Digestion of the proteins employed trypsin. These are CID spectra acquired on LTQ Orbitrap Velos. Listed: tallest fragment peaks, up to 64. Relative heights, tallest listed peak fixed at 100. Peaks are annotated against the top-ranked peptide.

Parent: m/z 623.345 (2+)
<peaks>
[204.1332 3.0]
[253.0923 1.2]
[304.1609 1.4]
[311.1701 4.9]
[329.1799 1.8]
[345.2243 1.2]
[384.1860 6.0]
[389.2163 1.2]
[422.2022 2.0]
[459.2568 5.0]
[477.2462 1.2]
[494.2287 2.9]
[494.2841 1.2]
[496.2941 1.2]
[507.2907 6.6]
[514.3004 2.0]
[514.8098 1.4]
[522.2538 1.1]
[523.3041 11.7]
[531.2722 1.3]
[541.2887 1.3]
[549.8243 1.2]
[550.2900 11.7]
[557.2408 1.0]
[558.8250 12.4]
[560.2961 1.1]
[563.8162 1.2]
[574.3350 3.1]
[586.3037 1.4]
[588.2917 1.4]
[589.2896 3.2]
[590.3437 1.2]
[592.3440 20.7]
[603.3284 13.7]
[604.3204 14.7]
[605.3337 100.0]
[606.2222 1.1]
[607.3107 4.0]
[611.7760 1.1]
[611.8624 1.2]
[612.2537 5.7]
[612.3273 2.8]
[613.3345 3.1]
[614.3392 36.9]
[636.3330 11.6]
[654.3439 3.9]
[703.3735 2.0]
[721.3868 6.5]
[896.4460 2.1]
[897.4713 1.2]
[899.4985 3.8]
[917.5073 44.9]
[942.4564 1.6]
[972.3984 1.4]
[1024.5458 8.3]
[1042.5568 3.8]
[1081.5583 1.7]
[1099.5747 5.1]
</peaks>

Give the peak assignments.
y2 = 204.1332 | y5 = 592.3440 | y6 = 721.3868 | y8 = 917.5073 | y8²⁺ = 459.2568 | y9²⁺ = 523.3041 | y10²⁺ = 558.8250 | b3 = 329.1799 | b6 = 654.3439 | b9 = 1042.5568 | b10 = 1099.5747 | b10²⁺ = 550.2900 | y6-H2O = 703.3735 | y8-H2O = 899.4985 | y9-H2O²⁺ = 514.3004 | b3-H2O = 311.1701 | b5-H2O = 507.2907 | b6-H2O = 636.3330 | b8-H2O = 896.4460 | b9-H2O = 1024.5458 | b10-H2O = 1081.5583 | b10-H2O²⁺ = 541.2887 | precursor-H2O²⁺ = 614.3392 | int. PYK = 389.2163

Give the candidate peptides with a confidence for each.
1) Q[Deamidated]AKPVEPYKGK (confident)

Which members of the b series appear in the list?
b3, b6, b9 and b10.

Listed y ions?
y2, y5, y6, y8, y9 and y10.

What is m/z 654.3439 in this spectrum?
m/z 654.3439: b6, the first 6 residues (QAKPVE), charge 1+.

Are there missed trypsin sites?
1 skipped, after K9.